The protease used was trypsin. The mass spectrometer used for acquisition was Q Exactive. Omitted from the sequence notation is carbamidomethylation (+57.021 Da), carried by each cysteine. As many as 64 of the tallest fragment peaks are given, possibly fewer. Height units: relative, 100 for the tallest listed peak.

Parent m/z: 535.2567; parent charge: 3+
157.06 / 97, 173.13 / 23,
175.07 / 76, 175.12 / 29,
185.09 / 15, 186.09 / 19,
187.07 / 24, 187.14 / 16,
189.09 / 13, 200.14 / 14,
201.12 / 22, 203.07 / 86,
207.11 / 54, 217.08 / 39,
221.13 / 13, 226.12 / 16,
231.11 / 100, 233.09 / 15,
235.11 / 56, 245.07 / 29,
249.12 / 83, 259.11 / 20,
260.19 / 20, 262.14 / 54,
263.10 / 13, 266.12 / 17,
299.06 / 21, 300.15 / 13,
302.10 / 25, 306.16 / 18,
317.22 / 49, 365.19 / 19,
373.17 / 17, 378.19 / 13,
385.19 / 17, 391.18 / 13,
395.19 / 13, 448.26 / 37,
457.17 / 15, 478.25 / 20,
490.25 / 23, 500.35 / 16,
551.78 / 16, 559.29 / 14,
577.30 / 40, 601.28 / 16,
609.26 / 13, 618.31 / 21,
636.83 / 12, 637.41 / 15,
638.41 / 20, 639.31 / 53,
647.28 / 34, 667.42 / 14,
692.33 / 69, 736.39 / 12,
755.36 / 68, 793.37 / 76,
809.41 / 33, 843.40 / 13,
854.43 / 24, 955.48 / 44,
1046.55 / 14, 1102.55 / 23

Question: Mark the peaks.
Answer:
m/z 262.14: y2
m/z 391.18: y3
m/z 490.25: y4
m/z 618.31: y5
m/z 755.36: y6
m/z 378.19: y6++
m/z 854.43: y7
m/z 955.48: y8
m/z 1102.55: y9
m/z 551.78: y9++
m/z 636.83: y11++
m/z 203.07: b2
m/z 373.17: y3-H2O
m/z 601.28: y5-NH3
m/z 175.07: a2
m/z 300.15: internal-EGL
m/z 302.10: internal-DEG
m/z 365.19: internal-VHQ

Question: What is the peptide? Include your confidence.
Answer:
* SDEGLFTVHQVEDK [99%]